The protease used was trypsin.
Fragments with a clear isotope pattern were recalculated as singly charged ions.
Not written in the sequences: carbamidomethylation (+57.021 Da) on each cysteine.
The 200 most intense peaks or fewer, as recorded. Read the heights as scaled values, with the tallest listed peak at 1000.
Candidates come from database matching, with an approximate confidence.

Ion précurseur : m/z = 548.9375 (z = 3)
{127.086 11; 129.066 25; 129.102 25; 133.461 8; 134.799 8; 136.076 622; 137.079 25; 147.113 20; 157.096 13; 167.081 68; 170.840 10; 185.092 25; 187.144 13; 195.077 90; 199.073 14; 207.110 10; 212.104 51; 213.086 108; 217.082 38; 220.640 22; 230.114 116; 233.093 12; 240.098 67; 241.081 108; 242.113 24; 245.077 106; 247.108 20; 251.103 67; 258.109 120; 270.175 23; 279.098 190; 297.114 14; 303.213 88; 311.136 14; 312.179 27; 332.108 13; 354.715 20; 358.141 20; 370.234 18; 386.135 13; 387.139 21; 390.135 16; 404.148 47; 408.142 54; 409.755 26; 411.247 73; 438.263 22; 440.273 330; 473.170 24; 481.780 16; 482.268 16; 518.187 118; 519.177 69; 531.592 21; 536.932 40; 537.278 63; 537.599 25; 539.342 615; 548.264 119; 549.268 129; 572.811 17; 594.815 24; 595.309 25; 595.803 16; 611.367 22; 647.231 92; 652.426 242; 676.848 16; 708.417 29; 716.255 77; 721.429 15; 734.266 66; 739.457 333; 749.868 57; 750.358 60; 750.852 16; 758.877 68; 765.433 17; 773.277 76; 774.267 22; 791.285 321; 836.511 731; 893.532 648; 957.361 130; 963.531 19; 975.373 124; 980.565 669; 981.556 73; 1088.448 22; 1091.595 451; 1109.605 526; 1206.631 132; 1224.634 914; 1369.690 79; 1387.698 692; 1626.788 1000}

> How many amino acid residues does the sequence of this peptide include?
A total of 14 residues.

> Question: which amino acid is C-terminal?
K, lysine.

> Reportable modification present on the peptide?
No modifications to list.

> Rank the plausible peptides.
QEYDESGPSIVHRK
Estimated confidence: very high

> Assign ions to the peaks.
* 129.102 = y1-H2O
* 136.076 = Y immonium
* 137.079 = Y immonium isotope
* 147.113 = y1
* 157.096 = internal-PS-CO
* 167.081 = internal-PS-H2O
* 185.092 = internal-PS
* 199.073 = internal-ES-H2O
* 217.082 = internal-ES
* 220.640 = y3++
* 230.114 = a2
* 240.098 = b2-H2O
* 241.081 = b2-NH3
* 242.113 = internal-SGP
* 245.077 = internal-DE
* 251.103 = internal-YD-CO
* 258.109 = b2
* 270.175 = y4++
* 279.098 = internal-YD
* 303.213 = y2
* 332.108 = internal-DES
* 370.234 = y6++
* 404.148 = b3-NH3
* 408.142 = internal-EYD
* 409.755 = y7-H2O++
* 438.263 = y8-H2O++
* 440.273 = y3
* 481.780 = y9-H2O++
* 482.268 = y9-NH3++
* 518.187 = b4-H2O
* 519.177 = b4-NH3
* 539.342 = y4
* 647.231 = b5-H2O
* 652.426 = y5
* 734.266 = b6-H2O
* 739.457 = y6
* 749.868 = y13-H2O++
* 750.358 = y13-NH3++
* 758.877 = y13++
* 791.285 = b7-H2O
* 836.511 = y7
* 893.532 = y8
* 963.531 = y9-NH3
* 975.373 = b9-H2O
* 980.565 = y9
* 1088.448 = b10-H2O
* 1091.595 = y10-H2O
* 1109.605 = y10
* 1206.631 = y11-H2O
* 1224.634 = y11
* 1369.690 = y12-H2O
* 1387.698 = y12